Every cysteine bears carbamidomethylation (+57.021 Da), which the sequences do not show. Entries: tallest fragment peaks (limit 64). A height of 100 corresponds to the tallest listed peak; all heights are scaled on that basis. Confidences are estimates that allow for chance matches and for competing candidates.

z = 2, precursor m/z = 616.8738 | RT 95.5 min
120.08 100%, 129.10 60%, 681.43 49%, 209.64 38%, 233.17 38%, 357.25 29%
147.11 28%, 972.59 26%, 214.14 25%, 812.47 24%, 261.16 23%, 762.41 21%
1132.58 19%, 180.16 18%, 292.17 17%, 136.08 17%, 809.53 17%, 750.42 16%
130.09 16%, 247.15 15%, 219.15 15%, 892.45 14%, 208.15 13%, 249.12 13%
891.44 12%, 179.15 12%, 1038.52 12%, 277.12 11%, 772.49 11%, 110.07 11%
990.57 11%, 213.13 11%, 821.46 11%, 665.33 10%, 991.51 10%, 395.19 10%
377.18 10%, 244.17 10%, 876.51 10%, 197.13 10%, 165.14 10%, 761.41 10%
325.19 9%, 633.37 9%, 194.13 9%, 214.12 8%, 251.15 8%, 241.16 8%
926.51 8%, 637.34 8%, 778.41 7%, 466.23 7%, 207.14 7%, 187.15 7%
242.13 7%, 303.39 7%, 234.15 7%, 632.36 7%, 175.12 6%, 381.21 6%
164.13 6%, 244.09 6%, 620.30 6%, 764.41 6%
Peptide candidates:
1) FLYKPNIPLK: 99%
Mods: none | Mass error: +0.1 ppm | Bond coverage: 6 of 9
Ion assignments:
y1+ 147.11
y3+ 357.25
y6+ 681.43
y7+ 809.53
y8+ 972.59
b2+ 261.16
b5++ 325.19
b7+ 876.51
y1-H2O+ 129.10
y1-NH3+ 130.09
a2+ 233.17
imm F 120.08
imm Y 136.08

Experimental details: The sample originates from Drosophila melanogaster. Protease for the digest: trypsin. Peptide fragmentation: HCD.